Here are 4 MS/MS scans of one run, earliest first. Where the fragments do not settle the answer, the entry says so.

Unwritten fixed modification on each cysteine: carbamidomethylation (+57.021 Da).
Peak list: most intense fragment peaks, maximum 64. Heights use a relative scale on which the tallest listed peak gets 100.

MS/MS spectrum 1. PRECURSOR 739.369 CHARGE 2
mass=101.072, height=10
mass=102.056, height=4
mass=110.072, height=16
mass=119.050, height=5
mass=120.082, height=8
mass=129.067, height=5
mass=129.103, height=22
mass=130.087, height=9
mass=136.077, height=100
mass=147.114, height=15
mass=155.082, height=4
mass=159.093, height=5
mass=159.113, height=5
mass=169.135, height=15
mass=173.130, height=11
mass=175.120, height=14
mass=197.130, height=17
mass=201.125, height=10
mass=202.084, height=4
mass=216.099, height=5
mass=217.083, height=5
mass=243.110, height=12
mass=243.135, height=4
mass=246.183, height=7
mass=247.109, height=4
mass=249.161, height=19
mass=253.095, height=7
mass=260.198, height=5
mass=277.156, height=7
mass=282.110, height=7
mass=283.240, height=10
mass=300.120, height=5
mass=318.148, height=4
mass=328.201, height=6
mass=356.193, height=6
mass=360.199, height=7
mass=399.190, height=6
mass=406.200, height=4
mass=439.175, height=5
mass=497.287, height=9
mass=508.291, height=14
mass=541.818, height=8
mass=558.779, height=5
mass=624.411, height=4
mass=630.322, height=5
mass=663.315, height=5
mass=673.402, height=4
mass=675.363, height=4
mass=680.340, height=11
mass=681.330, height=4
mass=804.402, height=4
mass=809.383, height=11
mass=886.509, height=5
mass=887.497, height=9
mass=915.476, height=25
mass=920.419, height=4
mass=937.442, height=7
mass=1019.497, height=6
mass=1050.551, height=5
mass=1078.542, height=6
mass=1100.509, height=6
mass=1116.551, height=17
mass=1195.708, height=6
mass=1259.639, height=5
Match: DSPVYPVMLDANR as its M+1 isotope
P(correct): 65%
Labelled peaks:
mass=101.072, height=10 "unknown"
mass=102.056, height=4 "unknown"
mass=110.072, height=16 "unknown"
mass=119.050, height=5 "unknown"
mass=120.082, height=8 "unknown"
mass=129.067, height=5 "unknown"
mass=129.103, height=22 "unknown"
mass=130.087, height=9 "unknown"
mass=136.077, height=100 "Y immonium"
mass=147.114, height=15 "unknown"
mass=155.082, height=4 "unknown"
mass=159.093, height=5 "unknown"
mass=159.113, height=5 "unknown"
mass=169.135, height=15 "unknown"
mass=173.130, height=11 "unknown"
mass=175.120, height=14 "y1"
mass=197.130, height=17 "unknown"
mass=201.125, height=10 "unknown"
mass=202.084, height=4 "unknown"
mass=216.099, height=5 "unknown"
mass=217.083, height=5 "unknown"
mass=243.110, height=12 "unknown"
mass=243.135, height=4 "unknown"
mass=246.183, height=7 "unknown"
mass=247.109, height=4 "unknown"
mass=249.161, height=19 "unknown"
mass=253.095, height=7 "unknown"
mass=260.198, height=5 "unknown"
mass=277.156, height=7 "unknown"
mass=282.110, height=7 "b3-H2O"
mass=283.240, height=10 "unknown"
mass=300.120, height=5 "b3"
mass=318.148, height=4 "unknown"
mass=328.201, height=6 "unknown"
mass=356.193, height=6 "unknown"
mass=360.199, height=7 "y3"
mass=399.190, height=6 "b4"
mass=406.200, height=4 "unknown"
mass=439.175, height=5 "unknown"
mass=497.287, height=9 "unknown"
mass=508.291, height=14 "unknown"
mass=541.818, height=8 "unknown"
mass=558.779, height=5 "unknown"
mass=624.411, height=4 "unknown"
mass=630.322, height=5 "unknown"
mass=663.315, height=5 "unknown"
mass=673.402, height=4 "unknown"
mass=675.363, height=4 "unknown"
mass=680.340, height=11 "unknown"
mass=681.330, height=4 "unknown"
mass=804.402, height=4 "unknown"
mass=809.383, height=11 "unknown"
mass=886.509, height=5 "unknown"
mass=887.497, height=9 "unknown"
mass=915.476, height=25 "y8"
mass=920.419, height=4 "unknown"
mass=937.442, height=7 "unknown"
mass=1019.497, height=6 "unknown"
mass=1050.551, height=5 "unknown"
mass=1078.542, height=6 "y9"
mass=1100.509, height=6 "unknown"
mass=1116.551, height=17 "unknown"
mass=1195.708, height=6 "unknown"
mass=1259.639, height=5 "unknown"

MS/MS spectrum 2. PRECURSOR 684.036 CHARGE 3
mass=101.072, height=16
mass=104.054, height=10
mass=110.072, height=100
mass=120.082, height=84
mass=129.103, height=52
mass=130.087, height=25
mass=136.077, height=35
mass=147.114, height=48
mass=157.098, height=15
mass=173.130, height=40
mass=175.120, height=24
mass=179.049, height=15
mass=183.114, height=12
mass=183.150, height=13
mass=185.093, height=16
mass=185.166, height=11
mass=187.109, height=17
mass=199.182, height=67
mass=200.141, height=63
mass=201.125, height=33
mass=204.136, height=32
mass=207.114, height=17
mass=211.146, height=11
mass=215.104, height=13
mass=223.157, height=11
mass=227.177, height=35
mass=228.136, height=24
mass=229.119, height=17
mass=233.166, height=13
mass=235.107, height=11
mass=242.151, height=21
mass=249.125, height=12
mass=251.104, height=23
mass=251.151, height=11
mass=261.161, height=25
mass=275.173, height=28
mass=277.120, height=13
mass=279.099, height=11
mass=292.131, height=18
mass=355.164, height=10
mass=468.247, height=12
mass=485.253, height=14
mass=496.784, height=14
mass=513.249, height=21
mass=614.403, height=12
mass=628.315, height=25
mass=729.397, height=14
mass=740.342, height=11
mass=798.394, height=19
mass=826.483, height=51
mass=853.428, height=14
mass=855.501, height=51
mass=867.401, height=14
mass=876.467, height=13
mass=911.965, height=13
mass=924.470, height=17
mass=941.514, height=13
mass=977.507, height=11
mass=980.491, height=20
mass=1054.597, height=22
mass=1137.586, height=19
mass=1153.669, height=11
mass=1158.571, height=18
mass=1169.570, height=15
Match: ILMNSEAHVIDPDNVLIR as its M+1 isotope
P(correct): 90%
Labelled peaks:
mass=101.072, height=16 "unknown"
mass=104.054, height=10 "M immonium"
mass=110.072, height=100 "H immonium"
mass=120.082, height=84 "unknown"
mass=129.103, height=52 "unknown"
mass=130.087, height=25 "unknown"
mass=136.077, height=35 "unknown"
mass=147.114, height=48 "unknown"
mass=157.098, height=15 "unknown"
mass=173.130, height=40 "unknown"
mass=175.120, height=24 "y1"
mass=179.049, height=15 "unknown"
mass=183.114, height=12 "unknown"
mass=183.150, height=13 "unknown"
mass=185.093, height=16 "unknown"
mass=185.166, height=11 "unknown"
mass=187.109, height=17 "unknown"
mass=199.182, height=67 "a2"
mass=200.141, height=63 "unknown"
mass=201.125, height=33 "unknown"
mass=204.136, height=32 "unknown"
mass=207.114, height=17 "unknown"
mass=211.146, height=11 "unknown"
mass=215.104, height=13 "unknown"
mass=223.157, height=11 "unknown"
mass=227.177, height=35 "b2"
mass=228.136, height=24 "unknown"
mass=229.119, height=17 "unknown"
mass=233.166, height=13 "unknown"
mass=235.107, height=11 "unknown"
mass=242.151, height=21 "unknown"
mass=249.125, height=12 "unknown"
mass=251.104, height=23 "unknown"
mass=251.151, height=11 "unknown"
mass=261.161, height=25 "unknown"
mass=275.173, height=28 "unknown"
mass=277.120, height=13 "unknown"
mass=279.099, height=11 "unknown"
mass=292.131, height=18 "unknown"
mass=355.164, height=10 "unknown"
mass=468.247, height=12 "unknown"
mass=485.253, height=14 "unknown"
mass=496.784, height=14 "unknown"
mass=513.249, height=21 "unknown"
mass=614.403, height=12 "y5"
mass=628.315, height=25 "unknown"
mass=729.397, height=14 "unknown"
mass=740.342, height=11 "unknown"
mass=798.394, height=19 "unknown"
mass=826.483, height=51 "y7"
mass=853.428, height=14 "unknown"
mass=855.501, height=51 "unknown"
mass=867.401, height=14 "unknown"
mass=876.467, height=13 "unknown"
mass=911.965, height=13 "y16++"
mass=924.470, height=17 "unknown"
mass=941.514, height=13 "y8"
mass=977.507, height=11 "unknown"
mass=980.491, height=20 "unknown"
mass=1054.597, height=22 "y9"
mass=1137.586, height=19 "unknown"
mass=1153.669, height=11 "y10"
mass=1158.571, height=18 "unknown"
mass=1169.570, height=15 "unknown"

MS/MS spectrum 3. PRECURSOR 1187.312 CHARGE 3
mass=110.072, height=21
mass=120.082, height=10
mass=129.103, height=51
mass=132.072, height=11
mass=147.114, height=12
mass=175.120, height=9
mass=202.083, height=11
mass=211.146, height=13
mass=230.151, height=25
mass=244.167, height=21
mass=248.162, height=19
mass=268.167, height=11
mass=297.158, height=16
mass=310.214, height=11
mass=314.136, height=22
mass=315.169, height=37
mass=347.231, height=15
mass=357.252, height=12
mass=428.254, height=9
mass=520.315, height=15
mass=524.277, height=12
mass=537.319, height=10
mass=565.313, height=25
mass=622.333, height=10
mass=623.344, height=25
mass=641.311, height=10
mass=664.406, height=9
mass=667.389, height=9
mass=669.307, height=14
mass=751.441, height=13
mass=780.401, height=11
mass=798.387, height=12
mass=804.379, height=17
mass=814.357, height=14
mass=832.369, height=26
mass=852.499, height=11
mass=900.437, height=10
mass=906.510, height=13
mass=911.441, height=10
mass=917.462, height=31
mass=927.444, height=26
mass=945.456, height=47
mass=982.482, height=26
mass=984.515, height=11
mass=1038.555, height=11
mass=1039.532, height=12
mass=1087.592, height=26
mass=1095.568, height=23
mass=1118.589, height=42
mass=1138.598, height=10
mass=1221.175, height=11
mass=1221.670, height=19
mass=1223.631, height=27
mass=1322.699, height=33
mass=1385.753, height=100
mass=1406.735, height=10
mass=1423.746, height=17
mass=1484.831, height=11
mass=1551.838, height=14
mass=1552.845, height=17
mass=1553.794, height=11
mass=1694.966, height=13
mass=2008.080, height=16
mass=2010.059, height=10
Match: NSILHGGTMALQVTKPESPIVPVAPDNGAFAVVTK as its M+1 isotope
P(correct): 99%
Labelled peaks:
mass=110.072, height=21 "H immonium"
mass=120.082, height=10 "F immonium"
mass=129.103, height=51 "y1-H2O"
mass=132.072, height=11 "unknown"
mass=147.114, height=12 "y1"
mass=175.120, height=9 "unknown"
mass=202.083, height=11 "b2"
mass=211.146, height=13 "int(PI)"
mass=230.151, height=25 "y2-H2O"
mass=244.167, height=21 "unknown"
mass=248.162, height=19 "y2"
mass=268.167, height=11 "int(PVA)"
mass=297.158, height=16 "b3-H2O"
mass=310.214, height=11 "int(PIV)"
mass=314.136, height=22 "int(PES)"
mass=315.169, height=37 "b3"
mass=347.231, height=15 "y3"
mass=357.252, height=12 "unknown"
mass=428.254, height=9 "b4"
mass=520.315, height=15 "unknown"
mass=524.277, height=12 "int(PESPI)"
mass=537.319, height=10 "a5"
mass=565.313, height=25 "b5"
mass=622.333, height=10 "b6"
mass=623.344, height=25 "int(PESPIV)"
mass=641.311, height=10 "unknown"
mass=664.406, height=9 "y6"
mass=667.389, height=9 "unknown"
mass=669.307, height=14 "unknown"
mass=751.441, height=13 "unknown"
mass=780.401, height=11 "b8"
mass=798.387, height=12 "unknown"
mass=804.379, height=17 "unknown"
mass=814.357, height=14 "unknown"
mass=832.369, height=26 "unknown"
mass=852.499, height=11 "unknown"
mass=900.437, height=10 "unknown"
mass=906.510, height=13 "y9"
mass=911.441, height=10 "b9"
mass=917.462, height=31 "unknown"
mass=927.444, height=26 "unknown"
mass=945.456, height=47 "unknown"
mass=982.482, height=26 "b10"
mass=984.515, height=11 "unknown"
mass=1038.555, height=11 "unknown"
mass=1039.532, height=12 "unknown"
mass=1087.592, height=26 "b21++"
mass=1095.568, height=23 "b11"
mass=1118.589, height=42 "y11"
mass=1138.598, height=10 "unknown"
mass=1221.175, height=11 "b24++"
mass=1221.670, height=19 "b24++ isotope"
mass=1223.631, height=27 "b12"
mass=1322.699, height=33 "b13"
mass=1385.753, height=100 "y14"
mass=1406.735, height=10 "unknown"
mass=1423.746, height=17 "b14"
mass=1484.831, height=11 "y15"
mass=1551.838, height=14 "b15"
mass=1552.845, height=17 "b15 isotope"
mass=1553.794, height=11 "unknown"
mass=1694.966, height=13 "y17"
mass=2008.080, height=16 "y20"
mass=2010.059, height=10 "unknown"

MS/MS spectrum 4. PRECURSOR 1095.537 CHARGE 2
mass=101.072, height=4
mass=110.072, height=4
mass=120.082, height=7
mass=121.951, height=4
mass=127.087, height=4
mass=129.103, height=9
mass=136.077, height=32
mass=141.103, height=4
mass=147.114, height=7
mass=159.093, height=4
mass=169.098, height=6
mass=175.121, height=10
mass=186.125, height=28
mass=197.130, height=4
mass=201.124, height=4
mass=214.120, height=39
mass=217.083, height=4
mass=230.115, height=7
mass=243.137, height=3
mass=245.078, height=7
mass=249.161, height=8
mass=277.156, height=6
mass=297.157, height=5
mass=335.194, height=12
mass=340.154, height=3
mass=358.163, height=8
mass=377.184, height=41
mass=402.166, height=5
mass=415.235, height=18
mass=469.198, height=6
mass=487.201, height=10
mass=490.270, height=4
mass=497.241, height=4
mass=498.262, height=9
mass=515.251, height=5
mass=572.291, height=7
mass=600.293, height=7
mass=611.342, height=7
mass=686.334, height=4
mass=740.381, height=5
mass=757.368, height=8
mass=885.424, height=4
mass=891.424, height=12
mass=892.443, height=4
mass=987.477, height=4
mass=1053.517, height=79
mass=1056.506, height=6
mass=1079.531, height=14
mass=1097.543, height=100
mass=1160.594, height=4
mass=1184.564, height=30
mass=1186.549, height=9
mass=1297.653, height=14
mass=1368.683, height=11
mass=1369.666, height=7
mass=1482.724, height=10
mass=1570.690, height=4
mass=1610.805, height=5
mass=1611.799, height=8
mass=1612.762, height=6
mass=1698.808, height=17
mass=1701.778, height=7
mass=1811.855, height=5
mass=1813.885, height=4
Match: NVYISENALMPAQANSYFR as its M+2 isotope
P(correct): 99%
Labelled peaks:
mass=101.072, height=4 "Q immonium"
mass=110.072, height=4 "unknown"
mass=120.082, height=7 "F immonium"
mass=121.951, height=4 "unknown"
mass=127.087, height=4 "unknown"
mass=129.103, height=9 "unknown"
mass=136.077, height=32 "Y immonium"
mass=141.103, height=4 "int(PA-CO)"
mass=147.114, height=7 "unknown"
mass=159.093, height=4 "unknown"
mass=169.098, height=6 "int(PA)"
mass=175.121, height=10 "y1"
mass=186.125, height=28 "a2"
mass=197.130, height=4 "unknown"
mass=201.124, height=4 "int(IS)"
mass=214.120, height=39 "b2"
mass=217.083, height=4 "int(SE)"
mass=230.115, height=7 "unknown"
mass=243.137, height=3 "unknown"
mass=245.078, height=7 "unknown"
mass=249.161, height=8 "int(YI-CO)"
mass=277.156, height=6 "int(YI)"
mass=297.157, height=5 "int(PAQ)"
mass=335.194, height=12 "unknown"
mass=340.154, height=3 "unknown"
mass=358.163, height=8 "unknown"
mass=377.184, height=41 "b3"
mass=402.166, height=5 "int(SENA)"
mass=415.235, height=18 "unknown"
mass=469.198, height=6 "unknown"
mass=487.201, height=10 "unknown"
mass=490.270, height=4 "b4"
mass=497.241, height=4 "unknown"
mass=498.262, height=9 "unknown"
mass=515.251, height=5 "unknown"
mass=572.291, height=7 "y4"
mass=600.293, height=7 "unknown"
mass=611.342, height=7 "unknown"
mass=686.334, height=4 "y5"
mass=740.381, height=5 "unknown"
mass=757.368, height=8 "y6"
mass=885.424, height=4 "y7"
mass=891.424, height=12 "b8"
mass=892.443, height=4 "unknown"
mass=987.477, height=4 "b9-NH3"
mass=1053.517, height=79 "y9"
mass=1056.506, height=6 "unknown"
mass=1079.531, height=14 "unknown"
mass=1097.543, height=100 "unknown"
mass=1160.594, height=4 "unknown"
mass=1184.564, height=30 "y10"
mass=1186.549, height=9 "unknown"
mass=1297.653, height=14 "y11"
mass=1368.683, height=11 "y12"
mass=1369.666, height=7 "unknown"
mass=1482.724, height=10 "y13"
mass=1570.690, height=4 "unknown"
mass=1610.805, height=5 "unknown"
mass=1611.799, height=8 "unknown"
mass=1612.762, height=6 "unknown"
mass=1698.808, height=17 "y15"
mass=1701.778, height=7 "unknown"
mass=1811.855, height=5 "unknown"
mass=1813.885, height=4 "unknown"

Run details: Sample source (organism): Candida albicans. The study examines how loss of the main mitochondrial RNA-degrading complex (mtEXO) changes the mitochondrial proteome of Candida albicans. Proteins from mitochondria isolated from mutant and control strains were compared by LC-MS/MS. The protease here was trypsin. The peptide ions were fragmented by HCD; the mass spectrometer was LTQ Orbitrap Elite.